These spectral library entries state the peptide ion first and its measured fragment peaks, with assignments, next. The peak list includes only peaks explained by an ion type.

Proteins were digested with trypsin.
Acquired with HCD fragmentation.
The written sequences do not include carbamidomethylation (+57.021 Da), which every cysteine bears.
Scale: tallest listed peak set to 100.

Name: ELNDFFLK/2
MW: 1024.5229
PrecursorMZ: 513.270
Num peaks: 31
120.081 100 immonium F
129.102 46 y1-18
130.087 49 y1-17
147.113 91 y1
200.141 5 int. LN-28
202.081 5 int. ND-28
215.139 90 a2
225.123 21 b2-18
228.135 8 int. LN
230.076 17 int. ND
233.165 16 int. FL-28
235.108 5 int. DF-28
242.186 4 y2-18
243.134 10 b2
260.198 42 y2
261.159 8 int. FL
263.104 10 int. DF
267.150 7 int. FF-28
295.145 8 int. FF
339.168 21 b3-18
343.162 6 int. LND
377.146 35 int. NDF
407.266 33 y3
410.173 8 int. DFF
454.195 27 b4-18
524.216 11 int. NDFF
554.334 30 y4
601.265 5 b5-18
669.367 28 y5
766.379 20 y6-17
783.404 55 y6
Confidence: confident

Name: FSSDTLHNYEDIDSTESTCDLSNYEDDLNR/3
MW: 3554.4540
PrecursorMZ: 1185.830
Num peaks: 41
262.085 5 int. TC
272.135 5 y2-17
276.066 12 int. CD
289.162 14 y2
300.121 10 int. STE-18
318.128 7 int. STE
377.113 8 int. TCD
402.250 26 y3
437.173 6 b4
464.142 11 int. STCD
517.271 22 y4
632.302 27 y5
655.275 16 b11(2+)
744.323 7 y6-17
761.347 36 y6
769.323 9 b13(2+)
788.359 13 b7
803.840 6 b14-18(2+)
812.845 5 b14(2+)
902.409 11 b8
924.405 39 y7
1038.461 46 y8
1065.458 11 b9
1108.471 12 y9-17
1125.481 100 y9
1194.511 14 b10
1238.562 35 y10
1309.544 34 b11
1336.582 7 y11-17
1353.588 32 y11
1422.615 31 b12
1496.589 10 y12-17
1513.633 31 y12
1537.664 28 b13
1606.664 7 b14-18
1614.666 19 y13
1624.667 14 b14
1701.718 31 y14
1830.731 9 y15
1854.771 13 b16
1941.770 7 b17
Confidence: confident